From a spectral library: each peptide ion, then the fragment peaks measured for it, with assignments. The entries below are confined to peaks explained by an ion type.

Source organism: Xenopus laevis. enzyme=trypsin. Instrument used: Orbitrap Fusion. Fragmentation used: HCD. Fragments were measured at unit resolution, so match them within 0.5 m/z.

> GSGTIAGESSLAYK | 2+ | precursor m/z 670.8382
129.09:0.11 y1-H2O+
145.02:0.07 b2+
147.15:0.13 y1+
184.13:0.07 b3-H2O+
285.07:0.38 b4-H2O+
303.07:0.22 b4+
310.12:0.18 y2+
381.16:0.21 y3+
398.16:0.28 b5-H2O+
416.28:0.06 b5+
469.19:0.12 b6-H2O+
494.28:0.09 y4+
581.30:0.07 y5+
661.91:0.08 parent-H2O++
668.28:0.13 y6+
797.31:0.11 y7+
854.39:0.75 y8+
855.38:0.40 y8+ isotope
925.40:1.00 y9+
926.36:0.60 y9+ isotope
1038.49:0.27 y10+
1039.53:0.19 y10+ isotope
Estimated probability: 99%

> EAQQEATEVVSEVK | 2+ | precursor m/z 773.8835
129.07:0.30 y1-H2O+
147.17:0.30 y1+
173.11:0.15 a2+
183.09:0.30 b2-H2O+
201.07:0.18 b2+
246.17:0.29 y2+
311.08:0.61 b3-H2O+
329.17:0.29 b3+
439.16:0.24 b4-H2O+
462.20:0.65 y4+
543.24:0.16 y5-H2O+
561.20:0.52 y5+
562.25:0.15 y5+ isotope
568.15:0.16 b5-H2O+
660.38:0.34 y6+
709.30:0.19 y13++
789.45:0.29 y7+
890.46:0.59 y8+
891.44:0.16 y8+ isotope
961.43:1.00 y9+
962.45:0.48 y9+ isotope
1073.49:0.16 y10-NH3+
1090.50:0.59 y10+
1091.48:0.35 y10+ isotope
1201.64:0.27 y11-NH3+
1218.60:0.31 y11+
Estimated probability: 99%